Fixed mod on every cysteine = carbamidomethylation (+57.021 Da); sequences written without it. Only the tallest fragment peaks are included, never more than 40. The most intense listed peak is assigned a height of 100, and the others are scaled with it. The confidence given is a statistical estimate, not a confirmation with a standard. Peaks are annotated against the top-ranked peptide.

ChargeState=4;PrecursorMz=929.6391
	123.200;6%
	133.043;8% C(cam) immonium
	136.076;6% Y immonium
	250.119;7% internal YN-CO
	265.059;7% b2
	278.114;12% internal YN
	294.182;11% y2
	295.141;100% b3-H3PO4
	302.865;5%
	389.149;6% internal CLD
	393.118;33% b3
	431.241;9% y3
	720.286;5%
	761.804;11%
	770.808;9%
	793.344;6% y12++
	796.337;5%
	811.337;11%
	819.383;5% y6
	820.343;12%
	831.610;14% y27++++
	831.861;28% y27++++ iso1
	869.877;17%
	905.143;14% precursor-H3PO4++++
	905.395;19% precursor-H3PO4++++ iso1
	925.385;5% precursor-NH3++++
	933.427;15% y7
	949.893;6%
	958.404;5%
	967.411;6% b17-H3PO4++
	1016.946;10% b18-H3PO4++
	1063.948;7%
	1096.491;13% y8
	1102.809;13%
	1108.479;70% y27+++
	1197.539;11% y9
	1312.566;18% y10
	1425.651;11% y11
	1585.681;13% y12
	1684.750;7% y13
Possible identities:
1. S(ph)PQPPVEEEDEHFDDTVVCLDTYNCDLHFK [90%]
Modifications: phosphorylation on S1 | Precursor mass error: +2.8 ppm | Explained intensity: 81% | Backbone bonds with an ion: 12 of 29 | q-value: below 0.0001 | Precursor neutral mass: 3714.527 Da | Residues the ladder does not order: S1-P2, P4-V17, C25-L27, F29-K30

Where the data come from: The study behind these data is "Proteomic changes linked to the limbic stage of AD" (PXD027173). The origin of the sample is Homo sapiens. Recorded for this sample: material: brain tissue, entorhinal cortex; clinical group: Alzheimer's disease (Braak stage III-IV); extract: Fe(III)-IMAC phosphopeptide enrichment. Peptides were produced with trypsin as the protease. Precursors were fragmented using HCD; instrument: Q Exactive HF.